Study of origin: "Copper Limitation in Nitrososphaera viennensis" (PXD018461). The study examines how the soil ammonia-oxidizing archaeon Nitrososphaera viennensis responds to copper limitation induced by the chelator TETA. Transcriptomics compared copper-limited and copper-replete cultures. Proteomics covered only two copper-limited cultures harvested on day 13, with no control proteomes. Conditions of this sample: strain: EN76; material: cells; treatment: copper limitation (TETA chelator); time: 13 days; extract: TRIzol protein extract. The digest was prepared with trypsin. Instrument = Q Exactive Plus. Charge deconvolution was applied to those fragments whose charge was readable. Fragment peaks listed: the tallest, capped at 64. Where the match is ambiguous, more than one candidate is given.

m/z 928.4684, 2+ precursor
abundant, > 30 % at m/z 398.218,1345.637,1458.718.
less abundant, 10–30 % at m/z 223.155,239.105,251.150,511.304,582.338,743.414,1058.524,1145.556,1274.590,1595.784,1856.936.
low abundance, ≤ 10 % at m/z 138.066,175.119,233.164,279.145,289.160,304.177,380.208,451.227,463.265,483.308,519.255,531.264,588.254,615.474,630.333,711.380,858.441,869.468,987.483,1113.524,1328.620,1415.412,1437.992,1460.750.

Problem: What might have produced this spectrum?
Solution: {"FLHIAESAEDLVNQNR": 0.99}

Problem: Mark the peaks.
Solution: 175.119 (y1) | 223.155 (internal-LH-CO) | 233.164 (a2) | 251.150 (internal-LH) | 289.160 (y2) | 380.208 (b3-H2O) | 398.218 (b3) | 451.227 (internal-HIAE) | 483.308 (a4) | 511.304 (b4) | 531.264 (y4) | 582.338 (b5) | 630.333 (y5) | 711.380 (b6) | 743.414 (y6) | 858.441 (y7) | 987.483 (y8) | 1058.524 (y9) | 1113.524 (b10) | 1145.556 (y10) | 1274.590 (y11) | 1328.620 (y12-NH3) | 1345.637 (y12) | 1458.718 (y13) | 1595.784 (y14)

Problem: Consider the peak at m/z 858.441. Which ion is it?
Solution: The peak at m/z 858.441 is assigned to y7, which represents the last 7 residues (DLVNQNR), charge 1+.

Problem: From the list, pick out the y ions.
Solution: y1, y2, y4, y5, y6, y7, y8, y9, y10, y11, y12, y13 and y14.

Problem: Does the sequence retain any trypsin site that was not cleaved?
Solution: Zero.